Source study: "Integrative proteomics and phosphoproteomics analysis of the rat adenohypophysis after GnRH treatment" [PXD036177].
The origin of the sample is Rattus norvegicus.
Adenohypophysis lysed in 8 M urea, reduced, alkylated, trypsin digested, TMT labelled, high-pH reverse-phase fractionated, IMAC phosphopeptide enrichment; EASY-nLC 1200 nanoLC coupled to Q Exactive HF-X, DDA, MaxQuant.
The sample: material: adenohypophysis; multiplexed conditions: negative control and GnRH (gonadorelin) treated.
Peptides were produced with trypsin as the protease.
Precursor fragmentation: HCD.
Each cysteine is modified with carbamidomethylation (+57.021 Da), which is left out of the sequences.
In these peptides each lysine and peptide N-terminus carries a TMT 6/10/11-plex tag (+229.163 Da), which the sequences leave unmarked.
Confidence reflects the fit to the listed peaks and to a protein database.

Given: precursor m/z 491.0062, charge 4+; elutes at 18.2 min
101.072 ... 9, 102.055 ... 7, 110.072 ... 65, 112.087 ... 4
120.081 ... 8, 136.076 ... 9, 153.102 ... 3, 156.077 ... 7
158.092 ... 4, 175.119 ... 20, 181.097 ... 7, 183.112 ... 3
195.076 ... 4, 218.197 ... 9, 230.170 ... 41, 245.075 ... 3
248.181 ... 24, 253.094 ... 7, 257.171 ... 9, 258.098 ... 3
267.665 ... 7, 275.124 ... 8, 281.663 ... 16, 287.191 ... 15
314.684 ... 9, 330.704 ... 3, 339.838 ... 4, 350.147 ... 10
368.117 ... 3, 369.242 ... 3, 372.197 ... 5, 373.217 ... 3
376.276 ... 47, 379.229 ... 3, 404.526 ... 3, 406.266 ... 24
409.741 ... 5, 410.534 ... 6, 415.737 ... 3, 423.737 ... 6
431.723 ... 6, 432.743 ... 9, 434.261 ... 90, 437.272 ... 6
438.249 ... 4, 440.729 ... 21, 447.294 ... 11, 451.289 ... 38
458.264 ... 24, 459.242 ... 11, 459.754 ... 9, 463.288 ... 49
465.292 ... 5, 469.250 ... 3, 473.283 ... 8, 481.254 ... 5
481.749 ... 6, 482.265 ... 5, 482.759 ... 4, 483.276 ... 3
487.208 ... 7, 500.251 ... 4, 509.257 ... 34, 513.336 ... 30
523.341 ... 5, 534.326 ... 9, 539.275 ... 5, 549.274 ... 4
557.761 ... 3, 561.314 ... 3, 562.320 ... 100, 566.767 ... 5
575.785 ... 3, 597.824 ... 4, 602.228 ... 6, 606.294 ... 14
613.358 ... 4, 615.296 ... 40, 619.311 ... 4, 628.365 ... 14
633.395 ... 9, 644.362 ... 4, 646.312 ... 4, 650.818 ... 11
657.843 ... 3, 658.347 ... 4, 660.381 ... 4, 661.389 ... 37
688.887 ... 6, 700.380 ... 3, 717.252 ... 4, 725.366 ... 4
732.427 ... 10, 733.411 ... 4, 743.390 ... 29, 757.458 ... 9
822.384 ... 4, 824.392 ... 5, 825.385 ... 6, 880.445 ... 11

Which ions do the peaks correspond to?
imm(Q) 101.072
imm(H) 110.072
imm(F) 120.081
cleaved tag 230.170
internal DH 253.094
y2(2+) 257.171
internal HH 275.124
b1 287.191
y3(2+) 314.684
y6(3+) 339.838
internal PDH 350.147
y4(2+) 372.197
y1 376.276
a2 406.266
y8(3+) 410.534
y5-H2O(2+) 431.723
b2 434.261
y5(2+) 440.729
internal PDHH 487.208
y6-H2O(2+) 500.251
y6(2+) 509.257
y2 513.336
a3 534.326
y7-H2O(2+) 557.761
b3 562.320
y7(2+) 566.767
y8-H2O(2+) 606.294
y8(2+) 615.296
y3 628.365
a4 633.395
b4-NH3 644.362
y9(2+) 650.818
b4 661.389
b5 732.427
y4 743.390
y5 880.445

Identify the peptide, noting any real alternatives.
- GFQVAPDHHN[Deamidated]DHK, probability 99%

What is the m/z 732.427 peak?
m/z 732.427 represents b5, namely the first 5 residues (GFQVA), charge 1+.